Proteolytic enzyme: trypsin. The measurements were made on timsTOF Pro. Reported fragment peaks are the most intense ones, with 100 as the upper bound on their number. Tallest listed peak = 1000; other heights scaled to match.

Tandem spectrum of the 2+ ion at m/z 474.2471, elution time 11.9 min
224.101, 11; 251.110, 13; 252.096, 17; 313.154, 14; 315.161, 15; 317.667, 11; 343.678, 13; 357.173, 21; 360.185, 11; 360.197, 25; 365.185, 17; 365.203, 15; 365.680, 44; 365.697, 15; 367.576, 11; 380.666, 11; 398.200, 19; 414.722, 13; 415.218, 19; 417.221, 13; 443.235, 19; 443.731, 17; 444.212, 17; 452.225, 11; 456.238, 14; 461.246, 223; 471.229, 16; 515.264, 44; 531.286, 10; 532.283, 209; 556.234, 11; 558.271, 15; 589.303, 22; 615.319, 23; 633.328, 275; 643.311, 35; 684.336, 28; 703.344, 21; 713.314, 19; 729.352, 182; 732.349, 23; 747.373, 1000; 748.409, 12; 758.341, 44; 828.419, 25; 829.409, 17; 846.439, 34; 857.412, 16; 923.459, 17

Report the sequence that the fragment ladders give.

The precursor ion (m/z 474.2471, charge 2+) has a neutral mass of 946.480 Da.

Start at 19.018 (water plus a proton) and follow the y series from the C-terminus:
y ion 360.197: +341.179 = a gap, not read here
y ion 461.246: +101.049 = T
y ion 532.283: +71.037 = A
y ion 633.328: +101.045 = T
y ion 747.373: +114.045 = N
y ion 846.439: +99.066 = V
Intact peptide (MH+) less the final y ion: 101.05 = T

These steps get as far as TVNTAT[gap 341.179], leaving the gaps open.

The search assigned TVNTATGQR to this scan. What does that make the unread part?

Gap 341.179 -> GQR (341.181)
Peptide mass: 946.483 Da (calculated).

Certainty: very strong
Labelled peaks: b3 at 315.161, y3 at 360.197, y7-H2O²⁺ at 365.185, y7-NH3²⁺ at 365.680, b4-H2O at 398.200, y8-H2O²⁺ at 414.722, y4-H2O at 443.235, y4-NH3 at 444.212, y4 at 461.246, y5 at 532.283, y6-H2O at 615.319, y6 at 633.328, y7-H2O at 729.352, y7 at 747.373, y8-H2O at 828.419, y8-NH3 at 829.409, y8 at 846.439